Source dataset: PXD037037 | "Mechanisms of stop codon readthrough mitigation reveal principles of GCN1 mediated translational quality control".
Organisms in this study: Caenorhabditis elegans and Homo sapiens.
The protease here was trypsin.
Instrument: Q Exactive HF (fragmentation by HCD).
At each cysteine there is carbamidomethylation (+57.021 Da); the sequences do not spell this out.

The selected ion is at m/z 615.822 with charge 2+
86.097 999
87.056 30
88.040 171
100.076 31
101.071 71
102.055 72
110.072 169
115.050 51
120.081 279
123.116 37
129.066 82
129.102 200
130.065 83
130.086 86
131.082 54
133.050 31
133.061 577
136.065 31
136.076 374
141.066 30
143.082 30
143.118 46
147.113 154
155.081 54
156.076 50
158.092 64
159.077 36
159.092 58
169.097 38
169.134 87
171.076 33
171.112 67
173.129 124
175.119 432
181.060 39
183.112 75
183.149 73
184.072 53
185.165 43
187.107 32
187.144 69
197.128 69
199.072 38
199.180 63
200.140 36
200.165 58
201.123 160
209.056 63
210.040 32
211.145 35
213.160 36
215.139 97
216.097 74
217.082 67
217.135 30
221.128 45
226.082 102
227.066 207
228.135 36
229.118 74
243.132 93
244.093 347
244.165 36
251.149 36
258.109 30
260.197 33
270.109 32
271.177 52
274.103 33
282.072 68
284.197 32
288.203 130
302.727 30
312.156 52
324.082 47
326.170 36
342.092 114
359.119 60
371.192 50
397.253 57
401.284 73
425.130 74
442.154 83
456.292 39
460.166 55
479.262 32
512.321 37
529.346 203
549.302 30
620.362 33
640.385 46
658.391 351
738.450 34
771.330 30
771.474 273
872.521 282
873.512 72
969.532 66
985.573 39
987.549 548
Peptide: DQDTLEQLLR
Certainty: 99%
Alternatives: none close
Molecular formula: C51H87N15O20
Monoisotopic mass: 1229.6252 Da
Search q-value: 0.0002
Organism: Caenorhabditis elegans
Observed mass: 1229.629 Da
Interpreted peaks: 86.097: Imm-L/I, 88.040: a1, 101.071: Imm-Q, 102.055: Imm-E, 158.092: y1-NH3, 175.119: y1, 187.144: int TL-CO, 197.128: int TL-H2O, 199.072: int DT-H2O, 215.139: int TL, 216.097: a2, 217.082: int DT, 226.082: b2-H2O, 227.066: b2-NH3, 244.093: b2, 258.109: int EQ, 271.177: y2-NH3, 288.203: y2, 342.092: b3-NH3, 359.119: b3, 371.192: int LEQ, 401.284: y3, 442.154: b4-H2O, 460.166: b4, 512.321: y4-NH3, 529.346: y4, 549.302: y9-H2O++, 640.385: y5-H2O, 658.391: y5, 771.474: y6, 872.521: y7, 969.532: y8-H2O, 987.549: y8